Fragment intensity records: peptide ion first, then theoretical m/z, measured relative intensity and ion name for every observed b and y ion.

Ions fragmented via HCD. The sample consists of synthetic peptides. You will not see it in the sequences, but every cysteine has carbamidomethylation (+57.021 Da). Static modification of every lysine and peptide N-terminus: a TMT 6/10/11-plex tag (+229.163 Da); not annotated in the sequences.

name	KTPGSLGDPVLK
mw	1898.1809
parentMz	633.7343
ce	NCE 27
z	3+
343.244 ... 8 <y4^2>
376.276 ... 4 <y1>
489.360 ... 8 <y2>
521.837 ... 8 <b6^2>
550.347 ... 4 <b7^2>
607.861 ... 100 <b8^2>
685.481 ... 35 <y4>
705.922 ... 4 <b10^2>

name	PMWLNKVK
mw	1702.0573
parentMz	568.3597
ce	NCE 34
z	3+
327.223 ... 5 <b1>
376.276 ... 100 <y1>
416.805 ... 18 <y3^2>
458.263 ... 45 <b2>
473.826 ... 47 <y4^2>
475.344 ... 40 <y2>
530.368 ... 65 <y5^2>
614.867 ... 56 <b6^2>
623.408 ... 80 <y6^2>
644.343 ... 32 <b3>
664.402 ... 42 <b7^2>
688.928 ... 33 <y7^2>
757.427 ... 17 <b4>
832.602 ... 6 <y3>
871.470 ... 7 <b5>
946.645 ... 11 <y4>
1059.729 ... 9 <y5>

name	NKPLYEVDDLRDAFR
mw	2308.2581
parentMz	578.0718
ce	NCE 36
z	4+
175.119 ... 8 <y1>
332.680 ... 1 <y5^2>
344.213 ... 2 <b1>
351.239 ... 8 <b2^2>
389.222 ... 100 <y6^2>
393.224 ... 8 <y3>
446.735 ... 12 <y7^2>
456.308 ... 8 <b4^2>
508.251 ... 6 <y4>
537.839 ... 7 <b5^2>
553.783 ... 3 <y9^2>
602.361 ... 19 <b6^2>
639.688 ... 4 <b12^3>
651.895 ... 4 <b7^2>
656.025 ... 2 <y14^3>
663.367 ... 2 <b13^3>
699.836 ... 1 <y11^2>
701.471 ... 2 <b2>
709.408 ... 13 <b8^2>
712.389 ... 4 <b14^3>
766.922 ... 46 <b9^2>
804.904 ... 5 <y13^2>

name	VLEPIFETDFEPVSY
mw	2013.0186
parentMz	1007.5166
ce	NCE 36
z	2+
182.081 ... 13 <y1>
269.113 ... 40 <y2>
329.239 ... 38 <b1>
368.182 ... 5 <y3>
442.323 ... 34 <b2>
465.234 ... 36 <y4>
571.365 ... 100 <b3>
668.418 ... 16 <b4>
781.502 ... 66 <b5>
928.570 ... 21 <b6>
1057.613 ... 14 <b7>
1158.661 ... 3 <b8>
1273.688 ... 17 <b9>
1420.756 ... 3 <b10>
1549.799 ... 2 <b11>

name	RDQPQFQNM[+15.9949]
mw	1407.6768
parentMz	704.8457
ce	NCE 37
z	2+
166.053 ... 31 <y1>
280.096 ... 26 <y2>
363.708 ... 21 <b4^2>
386.271 ... 17 <b1>
408.155 ... 4 <y3>
427.738 ... 70 <b5^2>
501.298 ... 100 <b2>
555.223 ... 4 <y4>
565.301 ... 91 <b7^2>
622.323 ... 63 <b8^2>
629.357 ... 57 <b3>
726.410 ... 8 <b4>
780.334 ... 5 <y6>
854.468 ... 48 <b5>
1001.537 ... 35 <b6>
1129.595 ... 23 <b7>
1243.638 ... 9 <b8>

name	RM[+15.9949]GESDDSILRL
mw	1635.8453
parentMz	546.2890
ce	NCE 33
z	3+
132.102 ... 11 <y1>
193.639 ... 9 <b1^2>
267.157 ... 5 <b2^2>
288.203 ... 12 <y2>
360.189 ... 18 <b4^2>
386.271 ... 4 <b1>
401.287 ... 33 <y3>
403.705 ... 5 <b5^2>
461.219 ... 55 <b6^2>
514.371 ... 22 <y4>
518.732 ... 100 <b7^2>
562.248 ... 36 <b8^2>
601.403 ... 98 <y5>
618.790 ... 40 <b9^2>
675.332 ... 14 <b10^2>
716.430 ... 61 <y6>
831.457 ... 14 <y7>
918.489 ... 25 <y8>
1104.553 ... 11 <y10>

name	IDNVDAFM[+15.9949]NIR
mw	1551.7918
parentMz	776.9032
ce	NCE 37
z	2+
175.119 ... 53 <y1>
288.203 ... 10 <y2>
343.254 ... 31 <b1>
402.246 ... 14 <y3>
458.281 ... 71 <b2>
572.324 ... 37 <b3>
671.393 ... 20 <b4>
767.387 ... 7 <y6>
786.419 ... 100 <b5>
857.457 ... 65 <b6>
981.482 ... 1 <y8>
1004.525 ... 24 <b7>
1095.525 ... 3 <y9>
1151.560 ... 1 <b8>
1210.552 ... 1 <y10>
1265.603 ... 1 <b9>
1378.687 ... 1 <b10>

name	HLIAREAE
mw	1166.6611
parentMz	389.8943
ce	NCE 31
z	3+
148.060 ... 7 <y1>
184.118 ... 13 <b1^2>
219.098 ... 1 <y2>
240.660 ... 5 <b2^2>
297.202 ... 1 <b3^2>
367.229 ... 100 <b1>
410.771 ... 4 <b5^2>
475.293 ... 9 <b6^2>
480.313 ... 41 <b2>
504.241 ... 5 <y4>
510.811 ... 5 <b7^2>
575.278 ... 75 <y5>
593.397 ... 1 <b3>
688.362 ... 33 <y6>
801.446 ... 4 <y7>

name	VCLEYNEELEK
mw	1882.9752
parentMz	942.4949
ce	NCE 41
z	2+
329.239 ... 82 <b1>
376.276 ... 73 <y1>
489.269 ... 100 <b2>
505.318 ... 28 <y2>
602.353 ... 40 <b3>
618.402 ... 19 <y3>
731.396 ... 82 <b4>
747.445 ... 14 <y4>
876.488 ... 11 <y5>
894.459 ... 16 <b5>
1008.502 ... 16 <b6>
1137.545 ... 22 <b7>
1153.594 ... 11 <y7>

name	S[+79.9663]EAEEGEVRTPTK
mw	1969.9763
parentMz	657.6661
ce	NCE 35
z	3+
287.692 ... 11 <y3^2>
338.216 ... 5 <y4^2>
376.276 ... 40 <y1>
397.169 ... 15 <b1>
416.266 ... 4 <y5^2>
465.800 ... 100 <y6^2>
477.323 ... 9 <y2>
526.211 ... 5 <b2>
558.832 ... 40 <y8^2>
574.376 ... 49 <y3>
597.248 ... 6 <b3>
623.354 ... 22 <y9^2>
675.424 ... 27 <y4>
687.875 ... 6 <y10^2>
723.393 ... 21 <y11^2>
726.291 ... 10 <b4>
787.915 ... 15 <y12^2>
855.333 ... 5 <b5>
912.355 ... 3 <b6>
1041.397 ... 8 <b7>